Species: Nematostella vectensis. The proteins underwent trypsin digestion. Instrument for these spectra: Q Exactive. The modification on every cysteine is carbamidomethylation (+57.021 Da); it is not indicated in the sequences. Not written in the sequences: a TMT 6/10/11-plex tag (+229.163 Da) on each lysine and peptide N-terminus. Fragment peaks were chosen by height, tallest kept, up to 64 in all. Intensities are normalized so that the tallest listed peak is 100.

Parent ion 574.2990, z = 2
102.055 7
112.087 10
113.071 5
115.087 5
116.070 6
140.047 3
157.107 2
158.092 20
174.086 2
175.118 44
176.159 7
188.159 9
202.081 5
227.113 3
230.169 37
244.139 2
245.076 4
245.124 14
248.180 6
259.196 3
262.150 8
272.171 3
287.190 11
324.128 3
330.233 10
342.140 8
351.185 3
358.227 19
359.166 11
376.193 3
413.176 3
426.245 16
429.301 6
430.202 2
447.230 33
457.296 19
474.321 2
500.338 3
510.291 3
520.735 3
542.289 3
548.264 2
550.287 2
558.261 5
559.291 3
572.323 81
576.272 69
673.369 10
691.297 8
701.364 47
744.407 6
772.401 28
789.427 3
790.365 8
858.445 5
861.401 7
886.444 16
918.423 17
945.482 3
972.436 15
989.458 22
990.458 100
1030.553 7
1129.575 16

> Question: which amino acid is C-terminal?
Arginine [R].

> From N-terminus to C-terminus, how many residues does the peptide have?
9 residues.

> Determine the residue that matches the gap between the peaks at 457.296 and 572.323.
The two peaks differ by 115.027; this matches aspartate (D), residue mass 115.027.

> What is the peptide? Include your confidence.
1) GAVDEANSR (very high, 99%)

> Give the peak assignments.
mz,ion
175.12,y1
262.15,y2
376.19,y3
447.23,y4
576.27,y5
691.30,y6
790.37,y7
861.40,y8
287.19,b1
358.23,b2
457.30,b3
572.32,b4
701.36,b5
772.40,b6
886.44,b7
157.11,y1-H2O
158.09,y1-NH3
244.14,y2-H2O
245.12,y2-NH3
359.17,y3-NH3
430.20,y4-NH3
558.26,y5-H2O
259.20,a1
330.23,a2
429.30,a3
673.37,a5
744.41,a6
858.45,a7
174.09,int. NS-CO
202.08,int. NS
245.08,int. DE
102.06,imm(E)
112.09,imm(R-NH3)
230.17,tag ion

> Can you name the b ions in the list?
b1, b2, b3, b4, b5, b6 and b7.

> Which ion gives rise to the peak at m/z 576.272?
m/z 576.272, ion y5, the last 5 residues (EANSR), charge 1+.

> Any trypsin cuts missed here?
No missed cleavages.